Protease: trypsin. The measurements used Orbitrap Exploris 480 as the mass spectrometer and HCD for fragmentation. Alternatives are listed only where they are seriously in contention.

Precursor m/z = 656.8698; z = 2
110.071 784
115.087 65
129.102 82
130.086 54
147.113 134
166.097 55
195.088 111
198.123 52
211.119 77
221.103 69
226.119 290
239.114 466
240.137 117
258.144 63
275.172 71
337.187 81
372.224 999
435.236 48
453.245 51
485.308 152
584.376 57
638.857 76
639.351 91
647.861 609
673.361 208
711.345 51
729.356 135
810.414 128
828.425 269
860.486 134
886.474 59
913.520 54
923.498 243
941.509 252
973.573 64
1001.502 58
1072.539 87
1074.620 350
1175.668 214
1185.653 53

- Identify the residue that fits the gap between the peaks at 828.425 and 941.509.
  They sit 113.084 apart, and that matches leucine or isoleucine (L/I) (residue mass 113.084).

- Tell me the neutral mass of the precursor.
  Applying (m/z − 1.00728) × 2 yields 1311.725 Da.

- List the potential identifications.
  HTTIFEVLPQK
Reliability: almost certain

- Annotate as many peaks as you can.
  372.224 is y3; 110.071 is H immonium; 647.861 is precursor-H2O 2+; 239.114 is b2; 1074.620 is y9; 226.119 is int. PQ; 828.425 is b7; 941.509 is b8; 923.498 is b8-H2O; 1175.668 is y10; 485.308 is y4; 729.356 is b6; 860.486 is y7; 147.113 is y1; 810.414 is b7-H2O; 129.102 is y1-H2O; 211.119 is a2; 275.172 is y2; 221.103 is b2-H2O; 973.573 is y8; 258.144 is y2-NH3; 584.376 is y5; 913.520 is a8; 130.086 is y1-NH3; 198.123 is int. PQ-CO; 711.345 is b6-H2O; 453.245 is b4; 435.236 is b4-H2O

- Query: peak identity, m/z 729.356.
  The peak at m/z 729.356 belongs to b6, i.e. the first 6 residues (HTTIFE), charge 1+.

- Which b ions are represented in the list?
  b2, b4, b6, b7 and b8.

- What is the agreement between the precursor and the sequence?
  Error in ppm: +4.8 (calculated m/z 656.8666).